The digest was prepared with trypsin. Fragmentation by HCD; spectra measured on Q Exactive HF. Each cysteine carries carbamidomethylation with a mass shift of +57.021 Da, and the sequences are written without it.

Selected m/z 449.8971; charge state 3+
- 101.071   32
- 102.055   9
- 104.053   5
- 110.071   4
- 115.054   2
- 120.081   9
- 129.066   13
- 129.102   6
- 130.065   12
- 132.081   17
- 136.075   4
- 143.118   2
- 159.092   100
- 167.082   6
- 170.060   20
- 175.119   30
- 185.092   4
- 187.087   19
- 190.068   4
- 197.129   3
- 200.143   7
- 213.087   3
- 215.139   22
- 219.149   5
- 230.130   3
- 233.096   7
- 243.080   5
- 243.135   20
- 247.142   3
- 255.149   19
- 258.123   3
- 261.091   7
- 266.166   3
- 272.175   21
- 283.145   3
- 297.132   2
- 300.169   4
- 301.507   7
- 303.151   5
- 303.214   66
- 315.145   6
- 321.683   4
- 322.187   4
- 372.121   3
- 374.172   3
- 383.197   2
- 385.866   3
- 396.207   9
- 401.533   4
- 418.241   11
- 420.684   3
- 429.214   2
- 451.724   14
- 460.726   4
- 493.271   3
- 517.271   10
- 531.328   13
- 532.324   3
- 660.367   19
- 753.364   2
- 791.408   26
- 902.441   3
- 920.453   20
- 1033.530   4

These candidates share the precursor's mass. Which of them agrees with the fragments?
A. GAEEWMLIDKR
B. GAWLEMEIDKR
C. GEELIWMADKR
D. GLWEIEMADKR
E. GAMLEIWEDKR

Best fit: B

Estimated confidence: very high
Matched peaks:
a2 101.071
imm E 102.055
imm M 104.053
b2 129.066
imm W 159.092
y1 175.119
LE-CO internal 215.139
AW-CO internal 230.130
EM-CO internal 233.096
EM-H2O internal 243.080
LE internal 243.135
AW internal 258.123
EM internal 261.091
y4^2 266.166
WL-CO internal 272.175
b3-H2O 297.132
WL internal 300.169
y2 303.214
b3 315.145
y5-H2O^2 321.683
LEM internal 374.172
y6^2 396.207
y3 418.241
WLE internal 429.214
y7-H2O^2 451.724
y7^2 460.726
y8^2 517.271
y4 531.328
y5 660.367
y6 791.408
y7-H2O 902.441
y7 920.453
y8 1033.530